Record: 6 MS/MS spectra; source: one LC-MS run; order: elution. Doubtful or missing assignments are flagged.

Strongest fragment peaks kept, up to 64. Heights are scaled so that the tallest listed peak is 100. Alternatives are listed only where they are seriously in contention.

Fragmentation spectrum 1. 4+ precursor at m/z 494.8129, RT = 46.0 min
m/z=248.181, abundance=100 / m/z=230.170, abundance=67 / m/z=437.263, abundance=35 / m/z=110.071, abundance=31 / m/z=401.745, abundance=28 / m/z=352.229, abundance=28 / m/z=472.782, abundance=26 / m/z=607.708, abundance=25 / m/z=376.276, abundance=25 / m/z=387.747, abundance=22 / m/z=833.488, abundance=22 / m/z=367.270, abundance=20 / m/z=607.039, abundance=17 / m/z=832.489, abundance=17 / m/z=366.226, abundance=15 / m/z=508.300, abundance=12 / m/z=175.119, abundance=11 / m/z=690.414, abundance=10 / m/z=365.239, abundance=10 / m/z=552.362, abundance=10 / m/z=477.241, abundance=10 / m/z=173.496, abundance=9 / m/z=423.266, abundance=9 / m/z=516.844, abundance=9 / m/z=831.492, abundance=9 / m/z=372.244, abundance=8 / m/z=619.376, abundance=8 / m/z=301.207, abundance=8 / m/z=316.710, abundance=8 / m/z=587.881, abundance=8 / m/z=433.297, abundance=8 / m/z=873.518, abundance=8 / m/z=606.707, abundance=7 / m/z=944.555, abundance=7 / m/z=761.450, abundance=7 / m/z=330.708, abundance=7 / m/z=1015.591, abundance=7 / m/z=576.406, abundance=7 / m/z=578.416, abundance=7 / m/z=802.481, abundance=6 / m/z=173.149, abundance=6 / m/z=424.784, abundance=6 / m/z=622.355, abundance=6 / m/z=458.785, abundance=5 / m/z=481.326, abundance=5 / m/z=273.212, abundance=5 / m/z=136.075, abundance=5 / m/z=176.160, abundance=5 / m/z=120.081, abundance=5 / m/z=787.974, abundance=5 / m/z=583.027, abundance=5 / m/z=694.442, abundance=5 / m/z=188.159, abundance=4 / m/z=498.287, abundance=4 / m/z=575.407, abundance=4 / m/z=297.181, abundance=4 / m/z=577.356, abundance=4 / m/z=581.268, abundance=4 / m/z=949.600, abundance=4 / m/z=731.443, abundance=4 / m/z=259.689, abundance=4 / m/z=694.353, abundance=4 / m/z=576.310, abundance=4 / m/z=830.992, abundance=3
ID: (+229.16)-GGENK(+229.16)EGIK(+229.16)K(+229.16) [very weak]
Ion assignments: whole tag 230.170, y2²⁺ 367.270, y1 376.276, y9⁴⁺ 423.266, b5²⁺ 472.782, y5²⁺ 516.844, b8²⁺ 622.355, b5 944.555

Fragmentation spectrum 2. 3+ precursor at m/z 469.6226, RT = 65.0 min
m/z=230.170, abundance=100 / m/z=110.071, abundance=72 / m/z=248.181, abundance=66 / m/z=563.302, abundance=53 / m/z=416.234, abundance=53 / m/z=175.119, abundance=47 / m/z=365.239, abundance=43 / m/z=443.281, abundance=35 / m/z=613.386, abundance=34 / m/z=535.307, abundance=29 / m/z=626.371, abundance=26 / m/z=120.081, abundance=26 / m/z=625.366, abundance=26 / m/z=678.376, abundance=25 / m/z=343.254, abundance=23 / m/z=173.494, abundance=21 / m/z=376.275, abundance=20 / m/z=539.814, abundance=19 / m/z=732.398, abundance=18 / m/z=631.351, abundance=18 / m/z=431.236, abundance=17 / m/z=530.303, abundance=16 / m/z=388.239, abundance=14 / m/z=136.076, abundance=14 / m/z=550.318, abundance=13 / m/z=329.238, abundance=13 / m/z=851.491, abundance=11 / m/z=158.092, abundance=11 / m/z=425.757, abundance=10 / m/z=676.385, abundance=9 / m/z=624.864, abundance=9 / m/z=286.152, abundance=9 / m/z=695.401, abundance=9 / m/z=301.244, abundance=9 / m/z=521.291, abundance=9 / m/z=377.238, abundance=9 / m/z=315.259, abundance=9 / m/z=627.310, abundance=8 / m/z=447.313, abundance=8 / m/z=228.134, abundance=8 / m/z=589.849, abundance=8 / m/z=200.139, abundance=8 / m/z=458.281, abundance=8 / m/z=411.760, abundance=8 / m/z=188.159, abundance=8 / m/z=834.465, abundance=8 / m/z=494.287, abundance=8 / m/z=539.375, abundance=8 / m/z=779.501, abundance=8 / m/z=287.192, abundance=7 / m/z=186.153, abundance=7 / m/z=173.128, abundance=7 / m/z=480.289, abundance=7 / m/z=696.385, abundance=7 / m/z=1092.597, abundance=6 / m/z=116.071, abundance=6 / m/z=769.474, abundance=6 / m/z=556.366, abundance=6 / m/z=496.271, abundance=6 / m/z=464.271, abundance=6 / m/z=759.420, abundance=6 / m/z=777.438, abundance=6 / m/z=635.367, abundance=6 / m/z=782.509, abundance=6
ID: (+229.16)-VNIGK(+229.16)FDR [moderate]
Ion assignments: Imm-F 120.081, y1-NH3 158.092, y1 175.119, whole tag 230.170, a1 301.244, b1 329.238, b2 443.281, y7²⁺ 539.814, b3 556.366, b4 613.386, y4-NH3 777.438, y5-NH3 834.465, y5 851.491

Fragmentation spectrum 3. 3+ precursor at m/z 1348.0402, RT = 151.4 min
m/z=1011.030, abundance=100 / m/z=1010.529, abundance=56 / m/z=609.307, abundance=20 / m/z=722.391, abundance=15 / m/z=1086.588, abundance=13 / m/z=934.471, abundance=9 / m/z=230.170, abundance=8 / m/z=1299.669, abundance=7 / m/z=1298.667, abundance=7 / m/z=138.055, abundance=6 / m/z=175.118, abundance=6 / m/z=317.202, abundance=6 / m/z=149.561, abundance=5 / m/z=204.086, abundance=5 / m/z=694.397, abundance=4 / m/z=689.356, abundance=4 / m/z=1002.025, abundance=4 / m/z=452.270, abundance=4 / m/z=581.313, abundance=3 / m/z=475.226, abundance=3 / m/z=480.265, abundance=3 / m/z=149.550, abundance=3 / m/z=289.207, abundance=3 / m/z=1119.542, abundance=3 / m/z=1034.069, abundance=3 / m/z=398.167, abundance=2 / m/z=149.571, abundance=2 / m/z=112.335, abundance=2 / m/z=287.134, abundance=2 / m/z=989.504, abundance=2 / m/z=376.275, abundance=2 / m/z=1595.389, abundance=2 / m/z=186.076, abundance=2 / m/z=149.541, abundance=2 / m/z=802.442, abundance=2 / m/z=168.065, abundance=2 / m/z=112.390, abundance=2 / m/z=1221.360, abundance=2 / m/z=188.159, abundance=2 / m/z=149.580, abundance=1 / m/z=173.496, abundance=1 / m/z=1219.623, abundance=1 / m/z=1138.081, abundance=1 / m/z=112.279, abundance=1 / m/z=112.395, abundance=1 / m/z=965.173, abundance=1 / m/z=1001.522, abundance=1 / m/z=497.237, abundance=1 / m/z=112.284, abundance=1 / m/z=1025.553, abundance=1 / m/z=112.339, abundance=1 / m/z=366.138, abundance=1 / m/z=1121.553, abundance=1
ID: no peptide assigned

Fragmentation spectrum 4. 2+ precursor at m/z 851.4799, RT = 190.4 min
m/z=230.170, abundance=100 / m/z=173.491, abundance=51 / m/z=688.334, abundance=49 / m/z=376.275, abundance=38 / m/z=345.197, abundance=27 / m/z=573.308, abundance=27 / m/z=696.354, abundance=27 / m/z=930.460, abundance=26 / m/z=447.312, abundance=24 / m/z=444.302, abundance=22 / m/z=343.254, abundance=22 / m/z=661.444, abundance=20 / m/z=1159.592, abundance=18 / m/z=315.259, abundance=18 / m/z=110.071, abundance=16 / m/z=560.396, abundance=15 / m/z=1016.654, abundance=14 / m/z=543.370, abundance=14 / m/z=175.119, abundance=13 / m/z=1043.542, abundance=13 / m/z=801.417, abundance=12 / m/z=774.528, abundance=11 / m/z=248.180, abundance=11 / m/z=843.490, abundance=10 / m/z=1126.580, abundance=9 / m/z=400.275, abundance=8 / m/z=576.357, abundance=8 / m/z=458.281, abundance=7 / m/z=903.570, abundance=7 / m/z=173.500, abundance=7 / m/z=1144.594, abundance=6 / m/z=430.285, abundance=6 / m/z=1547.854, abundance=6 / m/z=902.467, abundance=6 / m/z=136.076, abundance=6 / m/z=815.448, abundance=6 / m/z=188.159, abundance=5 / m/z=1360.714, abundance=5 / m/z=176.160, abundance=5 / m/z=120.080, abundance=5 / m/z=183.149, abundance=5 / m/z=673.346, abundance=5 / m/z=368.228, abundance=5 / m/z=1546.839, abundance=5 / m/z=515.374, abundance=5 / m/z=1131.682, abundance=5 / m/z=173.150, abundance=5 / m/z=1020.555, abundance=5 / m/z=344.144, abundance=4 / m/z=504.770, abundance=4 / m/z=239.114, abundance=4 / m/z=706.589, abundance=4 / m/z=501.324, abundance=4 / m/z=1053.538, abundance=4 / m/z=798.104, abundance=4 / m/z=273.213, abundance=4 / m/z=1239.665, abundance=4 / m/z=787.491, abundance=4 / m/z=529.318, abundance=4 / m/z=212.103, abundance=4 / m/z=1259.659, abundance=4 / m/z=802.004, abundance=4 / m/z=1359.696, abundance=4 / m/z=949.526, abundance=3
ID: (+229.16)-ITVPFLEQC(+57.02)PIR [moderate]
Ion assignments: Imm-F 120.080, y1 175.119, whole tag 230.170, a1 315.259, b1 343.254, y3-NH3 368.228, b2 444.302, a3 515.374, b3 543.370, y5 673.346, b5 787.491, y9 1159.592, y11 1359.696

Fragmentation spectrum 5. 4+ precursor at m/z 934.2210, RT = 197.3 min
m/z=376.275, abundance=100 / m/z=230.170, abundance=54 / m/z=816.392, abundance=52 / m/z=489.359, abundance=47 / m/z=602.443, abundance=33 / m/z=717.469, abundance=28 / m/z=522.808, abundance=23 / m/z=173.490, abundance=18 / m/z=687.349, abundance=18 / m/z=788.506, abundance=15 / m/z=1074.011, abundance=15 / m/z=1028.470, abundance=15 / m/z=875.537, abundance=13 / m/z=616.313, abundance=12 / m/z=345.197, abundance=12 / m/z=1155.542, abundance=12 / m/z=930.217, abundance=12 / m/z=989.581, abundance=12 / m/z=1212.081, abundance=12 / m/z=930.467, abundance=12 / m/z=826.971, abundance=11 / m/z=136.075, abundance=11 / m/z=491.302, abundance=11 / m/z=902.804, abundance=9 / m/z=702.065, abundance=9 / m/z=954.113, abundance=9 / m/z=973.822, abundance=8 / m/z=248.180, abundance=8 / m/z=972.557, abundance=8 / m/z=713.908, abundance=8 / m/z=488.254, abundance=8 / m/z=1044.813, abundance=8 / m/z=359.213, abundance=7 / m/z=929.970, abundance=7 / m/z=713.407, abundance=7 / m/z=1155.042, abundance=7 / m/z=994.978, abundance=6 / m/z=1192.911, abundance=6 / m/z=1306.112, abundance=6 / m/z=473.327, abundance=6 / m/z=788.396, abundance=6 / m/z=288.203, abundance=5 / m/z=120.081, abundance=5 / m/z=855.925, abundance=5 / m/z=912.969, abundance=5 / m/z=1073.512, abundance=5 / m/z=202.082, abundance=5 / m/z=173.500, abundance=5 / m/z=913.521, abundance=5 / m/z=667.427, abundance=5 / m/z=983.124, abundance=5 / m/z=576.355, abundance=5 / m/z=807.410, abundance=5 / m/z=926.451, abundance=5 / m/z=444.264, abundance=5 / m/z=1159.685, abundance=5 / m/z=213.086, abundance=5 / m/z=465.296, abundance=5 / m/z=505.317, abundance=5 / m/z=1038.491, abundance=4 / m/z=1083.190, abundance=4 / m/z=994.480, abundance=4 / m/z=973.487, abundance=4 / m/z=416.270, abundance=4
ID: unidentified

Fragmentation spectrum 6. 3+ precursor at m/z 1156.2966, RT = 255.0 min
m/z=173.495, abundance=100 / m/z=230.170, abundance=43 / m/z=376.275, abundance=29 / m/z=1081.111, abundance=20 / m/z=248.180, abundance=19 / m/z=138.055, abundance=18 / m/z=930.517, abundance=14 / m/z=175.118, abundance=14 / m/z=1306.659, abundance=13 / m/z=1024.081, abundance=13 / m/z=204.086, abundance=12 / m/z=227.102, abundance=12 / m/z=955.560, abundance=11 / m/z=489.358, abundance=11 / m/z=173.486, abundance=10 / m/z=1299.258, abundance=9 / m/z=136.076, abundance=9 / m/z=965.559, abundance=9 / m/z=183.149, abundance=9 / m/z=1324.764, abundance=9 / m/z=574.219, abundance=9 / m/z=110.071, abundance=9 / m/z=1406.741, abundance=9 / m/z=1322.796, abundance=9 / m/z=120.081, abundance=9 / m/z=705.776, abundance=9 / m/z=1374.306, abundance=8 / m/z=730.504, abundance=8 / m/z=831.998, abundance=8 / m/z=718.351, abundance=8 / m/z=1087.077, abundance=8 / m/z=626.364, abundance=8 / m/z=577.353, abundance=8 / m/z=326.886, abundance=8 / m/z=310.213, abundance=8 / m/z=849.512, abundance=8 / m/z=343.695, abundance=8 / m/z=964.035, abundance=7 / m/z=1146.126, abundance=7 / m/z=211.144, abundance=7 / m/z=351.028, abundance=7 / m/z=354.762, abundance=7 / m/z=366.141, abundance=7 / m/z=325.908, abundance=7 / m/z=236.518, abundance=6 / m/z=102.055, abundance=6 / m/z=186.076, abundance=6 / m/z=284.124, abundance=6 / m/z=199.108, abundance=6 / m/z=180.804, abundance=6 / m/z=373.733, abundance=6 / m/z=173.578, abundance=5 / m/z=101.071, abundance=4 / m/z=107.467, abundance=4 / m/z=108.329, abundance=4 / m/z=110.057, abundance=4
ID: unidentified

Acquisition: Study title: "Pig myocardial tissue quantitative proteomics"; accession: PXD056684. Biological source: Sus scrofa domesticus. Digested with trypsin. Instrument and fragmentation method: Orbitrap Fusion, HCD.